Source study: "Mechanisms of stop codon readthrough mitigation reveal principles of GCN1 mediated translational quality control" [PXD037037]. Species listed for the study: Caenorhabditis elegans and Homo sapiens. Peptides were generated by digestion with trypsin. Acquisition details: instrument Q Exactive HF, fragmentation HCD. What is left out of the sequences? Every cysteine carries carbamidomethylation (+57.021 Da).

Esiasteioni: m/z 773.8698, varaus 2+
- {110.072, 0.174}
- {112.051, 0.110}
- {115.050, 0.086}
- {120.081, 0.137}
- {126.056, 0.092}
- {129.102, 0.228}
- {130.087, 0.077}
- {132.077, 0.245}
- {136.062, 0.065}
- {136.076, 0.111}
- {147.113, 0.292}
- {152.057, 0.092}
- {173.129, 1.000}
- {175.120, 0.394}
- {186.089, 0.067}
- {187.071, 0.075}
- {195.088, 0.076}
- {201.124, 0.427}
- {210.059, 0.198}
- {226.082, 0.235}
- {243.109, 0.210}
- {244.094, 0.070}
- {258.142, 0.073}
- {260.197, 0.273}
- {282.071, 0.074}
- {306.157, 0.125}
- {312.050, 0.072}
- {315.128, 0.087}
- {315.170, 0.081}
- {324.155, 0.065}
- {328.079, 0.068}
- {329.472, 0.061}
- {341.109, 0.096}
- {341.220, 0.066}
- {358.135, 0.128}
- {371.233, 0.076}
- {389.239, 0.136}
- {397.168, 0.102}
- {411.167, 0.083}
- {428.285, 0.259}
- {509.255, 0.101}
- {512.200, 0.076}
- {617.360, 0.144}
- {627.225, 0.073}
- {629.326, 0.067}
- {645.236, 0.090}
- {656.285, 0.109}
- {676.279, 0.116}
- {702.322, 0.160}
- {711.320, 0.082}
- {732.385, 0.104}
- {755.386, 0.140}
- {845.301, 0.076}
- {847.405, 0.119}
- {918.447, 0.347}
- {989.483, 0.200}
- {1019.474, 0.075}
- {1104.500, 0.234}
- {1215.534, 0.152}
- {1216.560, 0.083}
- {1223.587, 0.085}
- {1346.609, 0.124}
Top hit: TVNQDAADDEVEIK
Confidence in the match: almost certain, 99%
Mods: none; Formula: C63H103N17O28; Calculated mass: 1545.7158 Da; Intensity explained: 50%; Bond coverage: 11 of 13; Taxon: Caenorhabditis elegans; Order not fixed by the main ion series: T1-V2, E10-V11
Fragment matches: 173.129 is a2, 201.124 is b2, 918.447 is y8, 147.113 is y1, 260.197 is y2, 1104.500 is y10, 129.102 is y1-H2O, 243.109 is internal-NQ, 989.483 is y9, 1215.534 is y11-NH3, 617.360 is y5, 389.239 is y3, 358.135 is internal-NQD, 1346.609 is y12, 847.405 is y7, 732.385 is y6, 315.128 is internal-QDA, 315.170 is b3, 130.087 is y1-NH3, 371.233 is y3-H2O, 187.071 is internal-DA, 244.094 is internal-QD